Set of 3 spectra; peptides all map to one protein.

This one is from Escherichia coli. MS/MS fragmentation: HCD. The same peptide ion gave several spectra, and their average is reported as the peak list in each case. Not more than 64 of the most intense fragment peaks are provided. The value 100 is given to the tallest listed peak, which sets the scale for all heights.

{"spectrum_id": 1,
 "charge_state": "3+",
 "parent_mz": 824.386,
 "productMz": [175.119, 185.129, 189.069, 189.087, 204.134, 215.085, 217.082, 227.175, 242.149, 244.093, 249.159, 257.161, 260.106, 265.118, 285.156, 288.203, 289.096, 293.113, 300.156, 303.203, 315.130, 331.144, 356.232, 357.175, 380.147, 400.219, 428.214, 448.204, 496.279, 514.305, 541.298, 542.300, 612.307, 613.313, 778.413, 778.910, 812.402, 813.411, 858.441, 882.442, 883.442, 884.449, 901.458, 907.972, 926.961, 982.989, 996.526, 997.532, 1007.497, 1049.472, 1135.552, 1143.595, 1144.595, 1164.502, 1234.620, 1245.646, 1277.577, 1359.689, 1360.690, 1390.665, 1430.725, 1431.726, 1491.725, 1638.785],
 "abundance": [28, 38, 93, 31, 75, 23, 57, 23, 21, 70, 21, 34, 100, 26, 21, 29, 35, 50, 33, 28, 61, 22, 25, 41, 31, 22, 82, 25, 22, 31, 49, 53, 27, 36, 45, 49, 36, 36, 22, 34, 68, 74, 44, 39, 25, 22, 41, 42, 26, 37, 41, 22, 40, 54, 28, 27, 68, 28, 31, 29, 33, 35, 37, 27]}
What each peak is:
  204.134 y2 +GK
  448.204 y4 +DE
  1049.472 y9
  1164.502 y10 +D
  1277.577 y11 +L
  1390.665 y12 +I
  1491.725 y13 +T
  926.961 y16²⁺ +TLF
  189.069 b2 +GM
  260.106 b3 +A
  331.144 b4 +A
Top candidate: GMAAC(cam)QTLFTILDSEQEKDEGK
Estimated confidence: 99%

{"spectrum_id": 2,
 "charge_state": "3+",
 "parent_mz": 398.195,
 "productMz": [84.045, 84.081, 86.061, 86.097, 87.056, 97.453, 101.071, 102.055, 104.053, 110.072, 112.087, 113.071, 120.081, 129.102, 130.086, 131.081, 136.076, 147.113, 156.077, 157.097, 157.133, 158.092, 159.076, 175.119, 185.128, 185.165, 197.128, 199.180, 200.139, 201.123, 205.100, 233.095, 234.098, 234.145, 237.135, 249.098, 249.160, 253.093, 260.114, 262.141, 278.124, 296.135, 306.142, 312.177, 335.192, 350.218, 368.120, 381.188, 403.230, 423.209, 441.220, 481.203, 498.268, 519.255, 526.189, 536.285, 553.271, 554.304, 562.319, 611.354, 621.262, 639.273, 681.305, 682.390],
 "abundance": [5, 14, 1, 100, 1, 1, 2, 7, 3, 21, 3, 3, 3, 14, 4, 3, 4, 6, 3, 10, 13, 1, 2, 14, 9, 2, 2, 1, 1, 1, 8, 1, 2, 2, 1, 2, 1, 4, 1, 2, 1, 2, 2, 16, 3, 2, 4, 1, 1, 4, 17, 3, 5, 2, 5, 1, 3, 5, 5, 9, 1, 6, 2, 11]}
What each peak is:
  175.119 y1 +R
  312.177 y2 +H
  441.220 y3 +E
  554.304 y4 +L
  159.076 b2 +GT
  296.135 b3 +H
  526.189 b5 +N(deam)D
  639.273 b6 +L
  158.092 y1-NH3
  423.209 y3-H2O
  278.124 b3-H2O
  621.262 b6-H2O
  131.081 a2
  253.093 int(HN(deam))
  368.120 int(HN(deam)D)
  481.203 int(HN(deam)DL)
  84.045 Imm-E-H2O
  86.097 Imm-L/I
  102.055 Imm-E
  110.072 Imm-H
  112.087 Imm-R-NH3
Top candidate: GTHN(deam)DLLEHR
Estimated confidence: 99%

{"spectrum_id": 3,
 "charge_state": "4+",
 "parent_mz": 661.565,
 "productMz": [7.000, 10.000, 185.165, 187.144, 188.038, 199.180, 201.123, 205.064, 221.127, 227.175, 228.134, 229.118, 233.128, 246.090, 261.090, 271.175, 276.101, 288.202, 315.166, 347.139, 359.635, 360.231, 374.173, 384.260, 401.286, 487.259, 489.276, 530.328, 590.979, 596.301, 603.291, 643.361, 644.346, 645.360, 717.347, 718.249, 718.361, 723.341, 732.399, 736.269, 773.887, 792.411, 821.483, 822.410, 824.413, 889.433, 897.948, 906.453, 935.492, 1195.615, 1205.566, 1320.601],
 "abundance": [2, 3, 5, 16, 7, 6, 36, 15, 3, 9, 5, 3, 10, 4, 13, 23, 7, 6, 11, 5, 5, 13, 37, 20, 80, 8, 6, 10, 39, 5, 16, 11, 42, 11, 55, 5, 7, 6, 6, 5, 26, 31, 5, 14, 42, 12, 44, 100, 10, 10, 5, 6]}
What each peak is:
  360.231 y3 +GKR
  489.276 y4 +E
  732.399 y6 +KD
  1205.566 y10
  603.291 y10²⁺
  1320.601 y11 +D
  717.347 y12²⁺ +L
  773.887 y13²⁺ +I
  824.413 y14²⁺ +T
  897.948 y15²⁺ +F
  205.064 b2 +GM(ox)
  276.101 b3 +A
  347.139 b4 +A
  736.269 b7 +C(cam)QT
  889.433 y15-NH3²⁺
  315.166 int(EGK)
Top candidate: GM(ox)AAC(cam)QTLFTILDSEQEKDEGKR
Estimated confidence: 99%

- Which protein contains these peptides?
  ATP-dependent lipid A-core flippase (msbA, P60752).

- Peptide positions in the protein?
  GMAACQTLFTILDSEQEKDEGK (311-332), GMAACQTLFTILDSEQEKDEGKR (311-333), GTHNDLLEHR (560-569).

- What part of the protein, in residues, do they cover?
  Out of 582 residues, 33; that is 6%.